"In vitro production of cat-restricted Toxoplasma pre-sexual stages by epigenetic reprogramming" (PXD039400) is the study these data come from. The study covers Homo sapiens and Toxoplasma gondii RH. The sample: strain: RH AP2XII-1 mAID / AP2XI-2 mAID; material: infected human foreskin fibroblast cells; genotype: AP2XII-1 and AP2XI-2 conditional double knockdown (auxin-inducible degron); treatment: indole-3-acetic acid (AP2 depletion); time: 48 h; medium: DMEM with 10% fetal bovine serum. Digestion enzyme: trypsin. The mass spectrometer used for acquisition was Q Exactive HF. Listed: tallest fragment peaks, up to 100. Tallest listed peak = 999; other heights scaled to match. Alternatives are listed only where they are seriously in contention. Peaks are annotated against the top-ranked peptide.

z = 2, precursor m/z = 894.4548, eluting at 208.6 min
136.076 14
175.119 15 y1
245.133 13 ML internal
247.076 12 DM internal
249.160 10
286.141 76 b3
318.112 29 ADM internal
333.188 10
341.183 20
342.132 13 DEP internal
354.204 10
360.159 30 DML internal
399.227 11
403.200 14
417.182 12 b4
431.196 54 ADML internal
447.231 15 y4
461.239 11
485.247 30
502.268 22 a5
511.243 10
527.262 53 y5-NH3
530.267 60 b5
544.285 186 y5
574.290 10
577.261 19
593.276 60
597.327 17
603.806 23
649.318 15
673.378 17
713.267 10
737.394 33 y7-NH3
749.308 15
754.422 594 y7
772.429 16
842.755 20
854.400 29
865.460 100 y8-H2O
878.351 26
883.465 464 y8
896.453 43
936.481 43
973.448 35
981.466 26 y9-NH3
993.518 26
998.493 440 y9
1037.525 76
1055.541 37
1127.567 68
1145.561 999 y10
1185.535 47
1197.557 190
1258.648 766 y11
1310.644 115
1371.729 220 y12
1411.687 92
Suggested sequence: VADMLLFDEPLPSANR, 0.99
Monoisotopic mass: 1786.8924 Da | Explained intensity: 78% | Bond coverage: 10 of 15 | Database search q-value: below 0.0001 | From protein: DIX domain-containing protein (BN1205_087420, B9QPX8) | Position in protein: 230-245 | Taxon: Toxoplasma gondii | Neutral mass: 1786.895 Da | Order not fixed by the main ion series: V1-D3, P10-L11, S13-N15